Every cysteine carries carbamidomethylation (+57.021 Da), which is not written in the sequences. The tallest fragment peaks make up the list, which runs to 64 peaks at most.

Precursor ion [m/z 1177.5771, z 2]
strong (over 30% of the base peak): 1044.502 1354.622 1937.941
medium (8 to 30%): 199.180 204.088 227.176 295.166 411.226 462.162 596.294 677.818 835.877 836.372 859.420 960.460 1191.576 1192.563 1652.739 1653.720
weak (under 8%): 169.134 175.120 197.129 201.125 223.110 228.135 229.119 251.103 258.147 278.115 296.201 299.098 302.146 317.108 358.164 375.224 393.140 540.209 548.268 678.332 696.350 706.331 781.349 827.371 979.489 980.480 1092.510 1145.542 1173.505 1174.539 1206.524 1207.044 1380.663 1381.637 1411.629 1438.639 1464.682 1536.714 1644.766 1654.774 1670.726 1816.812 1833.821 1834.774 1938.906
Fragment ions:
295.17 y2
197.13 b2
296.20 b3
411.23 b4
696.35 b7
859.42 b8
1044.50 b10
1191.58 b11
1354.62 b12
1411.63 b13
1670.73 b16
1833.82 b17
1145.54 y10-H2O
1174.54 b11-NH3
1652.74 b16-H2O
1653.72 b16-NH3
169.13 a2
278.12 internal YGG
317.11 internal GGDS
393.14 internal YGGD
Sequences that fit:
  VPVDPSTYGQFYGGDSYIILY, probability 0.90
PTMs: none
Theoretical neutral mass: 2353.1154 Da
Mass error: +10.3 ppm
Matched intensity: 36%
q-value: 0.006
Taxon: Danio rerio
Precursor neutral mass: 2353.140 Da
Order not fixed by the main ion series: V1-P2, P5-T7, G9-Q10, G14-S16, L20-Y21

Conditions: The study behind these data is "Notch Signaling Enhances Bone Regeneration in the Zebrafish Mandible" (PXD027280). Species sampled: Danio rerio. The study asks how Notch signaling affects bone regeneration after mandibular injury in zebrafish, using pharmacological Notch inhibition and conditional transgenic Notch stimulation. Proteomics of the regenerating mandible tissue was used to examine how Notch shapes the metabolic landscape of the callus. Digested with trypsin. Analysis was carried out on Q Exactive HF. Fragment m/z values are singly charged equivalents where a charge could be assigned, and as recorded otherwise.